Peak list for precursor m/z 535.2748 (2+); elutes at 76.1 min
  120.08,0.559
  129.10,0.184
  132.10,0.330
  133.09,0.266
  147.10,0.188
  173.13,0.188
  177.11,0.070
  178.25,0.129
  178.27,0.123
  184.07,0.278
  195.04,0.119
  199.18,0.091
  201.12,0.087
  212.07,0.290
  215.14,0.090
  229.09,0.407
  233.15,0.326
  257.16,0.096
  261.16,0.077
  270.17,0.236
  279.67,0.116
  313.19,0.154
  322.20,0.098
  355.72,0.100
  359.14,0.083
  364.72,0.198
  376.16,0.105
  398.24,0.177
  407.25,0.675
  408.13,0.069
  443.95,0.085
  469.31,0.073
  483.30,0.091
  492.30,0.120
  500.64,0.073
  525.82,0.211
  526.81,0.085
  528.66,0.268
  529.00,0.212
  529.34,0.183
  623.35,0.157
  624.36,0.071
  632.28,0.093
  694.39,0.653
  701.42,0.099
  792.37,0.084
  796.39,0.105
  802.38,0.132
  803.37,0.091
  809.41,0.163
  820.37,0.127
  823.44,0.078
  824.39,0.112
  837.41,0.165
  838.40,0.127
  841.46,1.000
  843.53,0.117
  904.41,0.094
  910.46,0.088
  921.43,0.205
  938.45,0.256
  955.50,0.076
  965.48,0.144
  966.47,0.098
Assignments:
mz,ion
132.10,y1
233.15,y2
623.35,y5
694.39,y6
841.46,y7
955.50,y8
229.09,b2
376.16,b3
837.41,b7
938.45,b8
215.14,y2-H2O
823.44,y7-H2O
212.07,b2-NH3
359.14,b3-NH3
820.37,b7-NH3
921.43,b8-NH3
809.41,a7
910.46,a8
120.08,imm. F
Sequence: NNFARSFTL - near certain
PTMs: none
Chemical formula: C48H72N14O14
Theoretical neutral mass: 1068.5352 Da
Backbone bonds with an ion: 6 of 8
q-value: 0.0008
Precursor neutral mass: 1068.535 Da

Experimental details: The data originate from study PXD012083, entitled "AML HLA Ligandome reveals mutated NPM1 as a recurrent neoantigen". The biological material was derived from Homo sapiens. Recorded for this sample: clinical group: acute myeloid leukemia; extract: HLA-bound peptides (immunoprecipitation). Peptides analyzed as is, no protease digest. How were the ions fragmented? By HCD.